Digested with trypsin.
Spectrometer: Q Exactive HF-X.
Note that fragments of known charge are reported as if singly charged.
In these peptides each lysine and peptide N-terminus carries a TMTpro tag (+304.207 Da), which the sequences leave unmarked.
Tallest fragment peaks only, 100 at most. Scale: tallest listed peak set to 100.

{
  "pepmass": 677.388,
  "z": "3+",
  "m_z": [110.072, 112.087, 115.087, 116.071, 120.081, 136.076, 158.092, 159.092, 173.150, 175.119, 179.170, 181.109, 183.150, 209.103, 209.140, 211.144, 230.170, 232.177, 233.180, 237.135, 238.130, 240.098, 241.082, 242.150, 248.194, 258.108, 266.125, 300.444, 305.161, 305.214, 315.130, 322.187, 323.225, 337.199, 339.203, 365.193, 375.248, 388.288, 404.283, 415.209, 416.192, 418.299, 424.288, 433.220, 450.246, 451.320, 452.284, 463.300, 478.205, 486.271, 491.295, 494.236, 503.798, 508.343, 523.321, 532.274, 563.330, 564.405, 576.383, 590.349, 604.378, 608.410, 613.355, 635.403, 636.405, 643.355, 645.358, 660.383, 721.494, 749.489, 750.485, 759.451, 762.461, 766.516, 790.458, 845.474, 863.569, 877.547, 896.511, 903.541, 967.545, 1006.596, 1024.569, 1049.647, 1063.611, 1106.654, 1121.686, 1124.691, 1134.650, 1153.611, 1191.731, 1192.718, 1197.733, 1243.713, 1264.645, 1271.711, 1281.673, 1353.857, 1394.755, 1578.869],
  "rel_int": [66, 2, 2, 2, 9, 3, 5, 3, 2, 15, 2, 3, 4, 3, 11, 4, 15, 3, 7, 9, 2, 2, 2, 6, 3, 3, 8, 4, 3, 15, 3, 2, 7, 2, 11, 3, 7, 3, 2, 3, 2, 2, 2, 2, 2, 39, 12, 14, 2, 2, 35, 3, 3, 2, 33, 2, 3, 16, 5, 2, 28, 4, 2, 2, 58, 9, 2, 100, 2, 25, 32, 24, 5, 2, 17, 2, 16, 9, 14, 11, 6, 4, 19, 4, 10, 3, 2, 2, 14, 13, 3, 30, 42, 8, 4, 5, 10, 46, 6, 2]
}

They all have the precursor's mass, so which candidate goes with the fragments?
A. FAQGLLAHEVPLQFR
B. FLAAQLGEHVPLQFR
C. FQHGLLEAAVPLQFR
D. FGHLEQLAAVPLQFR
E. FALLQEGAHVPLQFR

Select E (FALLQEGAHVPLQFR). Matches among the b and y ions: 10 for A, 13 for B, 9 for C, 9 for D and 22 for E.

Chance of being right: 99%
Explained peaks: 110.072 is imm H, 112.087 is imm R-NH3, 120.081 is imm F, 158.092 is y1-NH3, 175.119 is y1, 181.109 is internal AH-CO, 183.150 is internal PL-CO, 209.103 is internal AH, 209.140 is internal HV-CO, 211.144 is internal PL, 237.135 is internal HV, 240.098 is internal QE-H2O, 242.150 is internal LQ, 258.108 is internal QE, 266.125 is internal GAH, 305.161 is y2-NH3, 305.214 is tag ion, 315.130 is internal QEG, 322.187 is y2, 339.203 is internal PLQ, 365.193 is internal GAHV, 424.288 is a1, 433.220 is y3-NH3, 450.246 is y3, 452.284 is b1, 486.271 is internal PLQF, 523.321 is b2, 563.330 is y4, 608.410 is a3, 636.405 is b3, 643.355 is y5-NH3, 660.383 is y5, 721.494 is a4, 749.489 is b4, 759.451 is y6, 877.547 is b5, 896.511 is y7, 967.545 is y8, 1006.596 is b6, 1024.569 is y9, 1063.611 is b7, 1106.654 is a8, 1134.650 is b8, 1153.611 is y10, 1243.713 is a9, 1264.645 is y11-NH3, 1271.711 is b9, 1281.673 is y11, 1394.755 is y12, 1578.869 is y14